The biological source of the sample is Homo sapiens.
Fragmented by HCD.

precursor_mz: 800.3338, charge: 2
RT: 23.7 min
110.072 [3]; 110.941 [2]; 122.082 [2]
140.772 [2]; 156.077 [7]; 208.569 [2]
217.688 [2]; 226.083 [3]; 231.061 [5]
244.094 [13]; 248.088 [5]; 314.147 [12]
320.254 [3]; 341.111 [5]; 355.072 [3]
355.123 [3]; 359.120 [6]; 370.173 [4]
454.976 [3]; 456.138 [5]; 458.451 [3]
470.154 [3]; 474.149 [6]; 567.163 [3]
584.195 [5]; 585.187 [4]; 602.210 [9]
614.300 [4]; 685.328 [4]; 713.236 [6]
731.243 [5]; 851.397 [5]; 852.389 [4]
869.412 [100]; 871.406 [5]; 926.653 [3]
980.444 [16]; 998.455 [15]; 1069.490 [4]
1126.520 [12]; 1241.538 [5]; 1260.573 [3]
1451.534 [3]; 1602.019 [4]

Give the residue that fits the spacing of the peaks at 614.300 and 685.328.
Delta = 71.028; match: alanine (A) (residue mass 71.037).

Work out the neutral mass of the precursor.
The m/z less the proton mass (1.00728), all multiplied by 2, is 1598.653 Da.

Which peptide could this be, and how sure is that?
DDQDGAEPSANSVSAH
ID confidence: high, 99%
Other possibilities: nothing close

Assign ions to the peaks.
| m/z | ion |
|---|---|
| 869.412 | y9 |
| 980.444 | y10-H2O |
| 998.455 | y10 |
| 244.094 | internal-DQ |
| 1126.520 | y12 |
| 314.147 | y3 |
| 602.210 | b6 |
| 156.077 | y1 |
| 713.236 | b7-H2O |
| 474.149 | b4 |
| 359.120 | b3 |
| 1241.538 | y13 |
| 231.061 | b2 |
| 584.195 | b6-H2O |
| 851.397 | y9-H2O |
| 341.111 | b3-H2O |
| 731.243 | b7 |
| 456.138 | b4-H2O |
| 685.328 | y7 |
| 1069.490 | y11 |
| 852.389 | y9-NH3 |
| 614.300 | y6 |
| 370.173 | internal-PSAN |
| 585.187 | b6-NH3 |
| 110.072 | Imm-H |

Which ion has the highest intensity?
m/z: 869.412 | Ion: y9 | Description: the last 9 residues (PSANSVSAH), charge 1+

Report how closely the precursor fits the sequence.
Calculation gives m/z 800.3295, hence an error of +5.4 ppm.

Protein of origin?
Spermatogenesis-associated protein 20 (SPATA20, Q8TB22), residues 636 to 651.

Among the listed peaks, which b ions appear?
b2, b3, b4, b6 and b7.